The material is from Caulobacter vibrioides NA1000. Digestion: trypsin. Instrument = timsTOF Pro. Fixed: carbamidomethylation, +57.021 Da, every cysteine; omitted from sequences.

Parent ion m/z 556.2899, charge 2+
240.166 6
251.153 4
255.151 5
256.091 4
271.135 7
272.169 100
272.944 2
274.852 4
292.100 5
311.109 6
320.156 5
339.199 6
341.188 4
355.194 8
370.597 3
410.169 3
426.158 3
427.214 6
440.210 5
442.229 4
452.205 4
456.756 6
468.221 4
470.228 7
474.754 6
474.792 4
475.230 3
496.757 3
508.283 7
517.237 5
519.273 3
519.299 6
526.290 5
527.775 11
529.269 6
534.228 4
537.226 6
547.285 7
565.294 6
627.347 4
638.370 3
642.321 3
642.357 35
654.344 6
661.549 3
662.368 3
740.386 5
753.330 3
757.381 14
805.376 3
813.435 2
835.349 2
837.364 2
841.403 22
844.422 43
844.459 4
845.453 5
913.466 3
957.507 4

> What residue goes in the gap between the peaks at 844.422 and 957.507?
The step is 113.085; leucine or isoleucine (L/I) has residue mass 113.084 and matches it.

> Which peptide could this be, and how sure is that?
GPLSDLAADPR, 0.99

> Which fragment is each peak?
272.17 y2; 529.27 y5; 642.36 y6; 757.38 y7; 844.42 y8; 957.51 y9; 527.78 y10^2; 355.19 b4; 470.23 b5; 654.34 b7; 519.27 y10-NH3^2; 452.21 b5-H2O; 565.29 b6-H2O; 240.17 a3; 442.23 a5; 547.29 prec-H2O^2

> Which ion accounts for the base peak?
You are looking at y2 at m/z 272.169, which corresponds to the last 2 residues (PR), charge 1+.

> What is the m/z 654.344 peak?
That peak, m/z 654.344, is b7: the first 7 residues (GPLSDLA), charge 1+.

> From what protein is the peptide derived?
Ribosomal RNA small subunit methyltransferase I (rsmI, A0A0H3C5A7), residues 213 to 223.

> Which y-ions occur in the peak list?
y2, y5, y6, y7, y8, y9 and y10.